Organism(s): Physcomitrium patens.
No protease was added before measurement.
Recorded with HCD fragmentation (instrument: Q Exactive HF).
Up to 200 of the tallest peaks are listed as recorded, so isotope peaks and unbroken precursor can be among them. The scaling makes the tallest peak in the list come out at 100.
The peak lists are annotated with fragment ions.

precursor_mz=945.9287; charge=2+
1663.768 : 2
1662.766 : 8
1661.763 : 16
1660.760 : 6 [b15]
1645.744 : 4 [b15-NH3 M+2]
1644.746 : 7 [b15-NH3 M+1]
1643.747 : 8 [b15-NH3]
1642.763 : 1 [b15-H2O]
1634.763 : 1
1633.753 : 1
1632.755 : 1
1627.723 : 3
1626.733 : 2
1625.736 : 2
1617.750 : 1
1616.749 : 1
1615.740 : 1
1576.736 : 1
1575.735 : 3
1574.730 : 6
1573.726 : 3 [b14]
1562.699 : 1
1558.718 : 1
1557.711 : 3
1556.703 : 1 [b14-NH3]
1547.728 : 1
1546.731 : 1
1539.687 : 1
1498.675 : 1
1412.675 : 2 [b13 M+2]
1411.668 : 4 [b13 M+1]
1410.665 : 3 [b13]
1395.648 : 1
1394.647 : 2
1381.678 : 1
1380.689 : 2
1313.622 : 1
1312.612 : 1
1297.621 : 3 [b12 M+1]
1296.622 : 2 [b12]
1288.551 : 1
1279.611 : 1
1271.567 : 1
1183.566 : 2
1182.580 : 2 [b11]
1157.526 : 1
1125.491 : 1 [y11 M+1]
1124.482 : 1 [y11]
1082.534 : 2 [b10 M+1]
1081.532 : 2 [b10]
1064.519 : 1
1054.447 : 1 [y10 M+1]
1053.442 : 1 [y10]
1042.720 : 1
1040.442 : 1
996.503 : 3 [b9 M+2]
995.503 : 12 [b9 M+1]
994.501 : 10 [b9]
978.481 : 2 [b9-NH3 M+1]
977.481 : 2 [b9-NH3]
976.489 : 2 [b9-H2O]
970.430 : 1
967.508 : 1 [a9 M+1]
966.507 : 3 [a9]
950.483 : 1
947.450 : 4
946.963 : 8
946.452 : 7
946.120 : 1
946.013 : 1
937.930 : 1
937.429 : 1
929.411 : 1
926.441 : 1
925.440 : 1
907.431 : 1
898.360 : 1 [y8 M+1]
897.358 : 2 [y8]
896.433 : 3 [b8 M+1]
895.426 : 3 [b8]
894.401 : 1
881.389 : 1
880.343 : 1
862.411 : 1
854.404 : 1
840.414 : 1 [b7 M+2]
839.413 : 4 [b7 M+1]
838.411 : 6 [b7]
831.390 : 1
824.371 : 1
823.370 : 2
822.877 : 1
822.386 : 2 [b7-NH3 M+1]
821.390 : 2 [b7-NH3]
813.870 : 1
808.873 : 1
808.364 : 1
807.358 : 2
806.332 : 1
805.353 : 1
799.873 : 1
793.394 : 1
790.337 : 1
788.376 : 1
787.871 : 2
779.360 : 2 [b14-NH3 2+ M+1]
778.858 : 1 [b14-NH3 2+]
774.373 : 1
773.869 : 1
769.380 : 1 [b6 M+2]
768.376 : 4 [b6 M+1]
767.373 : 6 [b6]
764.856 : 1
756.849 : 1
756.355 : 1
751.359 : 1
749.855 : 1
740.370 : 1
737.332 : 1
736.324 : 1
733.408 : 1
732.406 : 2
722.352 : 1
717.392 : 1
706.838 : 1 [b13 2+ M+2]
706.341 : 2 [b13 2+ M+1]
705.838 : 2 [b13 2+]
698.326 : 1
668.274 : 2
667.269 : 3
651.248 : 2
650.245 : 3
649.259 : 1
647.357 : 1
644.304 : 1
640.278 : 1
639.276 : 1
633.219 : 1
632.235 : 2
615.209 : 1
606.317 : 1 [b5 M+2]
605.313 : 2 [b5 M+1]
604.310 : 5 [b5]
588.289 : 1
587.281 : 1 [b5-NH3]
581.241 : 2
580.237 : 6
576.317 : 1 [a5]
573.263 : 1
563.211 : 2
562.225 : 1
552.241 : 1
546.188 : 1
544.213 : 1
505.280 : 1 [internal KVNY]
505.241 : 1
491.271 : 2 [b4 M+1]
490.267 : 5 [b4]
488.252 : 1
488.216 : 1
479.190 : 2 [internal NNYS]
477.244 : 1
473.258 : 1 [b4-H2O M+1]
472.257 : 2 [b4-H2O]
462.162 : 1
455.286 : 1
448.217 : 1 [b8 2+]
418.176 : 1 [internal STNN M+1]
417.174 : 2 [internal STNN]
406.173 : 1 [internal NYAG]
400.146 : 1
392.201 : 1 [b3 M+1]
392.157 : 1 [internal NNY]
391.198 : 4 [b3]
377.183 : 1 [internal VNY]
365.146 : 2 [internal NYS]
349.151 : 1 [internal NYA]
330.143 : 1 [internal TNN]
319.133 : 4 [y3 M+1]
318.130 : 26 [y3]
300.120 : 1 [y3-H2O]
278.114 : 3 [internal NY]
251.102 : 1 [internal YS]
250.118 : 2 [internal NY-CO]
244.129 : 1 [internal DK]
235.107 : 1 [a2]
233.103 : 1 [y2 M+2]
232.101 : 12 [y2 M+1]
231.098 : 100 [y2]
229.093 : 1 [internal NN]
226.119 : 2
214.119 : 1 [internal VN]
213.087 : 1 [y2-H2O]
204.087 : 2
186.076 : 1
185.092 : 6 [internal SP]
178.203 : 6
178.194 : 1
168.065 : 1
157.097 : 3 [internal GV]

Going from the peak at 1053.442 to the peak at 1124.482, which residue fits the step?
The step is 71.040; alanine (A) has residue mass 71.037 and matches it.

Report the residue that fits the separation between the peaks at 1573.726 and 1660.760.
Taking the difference yields 87.034, in agreement with serine (S), residue mass 87.032.

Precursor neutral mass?
1889.843 Da, i.e. (m/z − 1.00728) × 2.

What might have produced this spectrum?
1) FDKVNYAGVSTNNYSPD - very high, 99%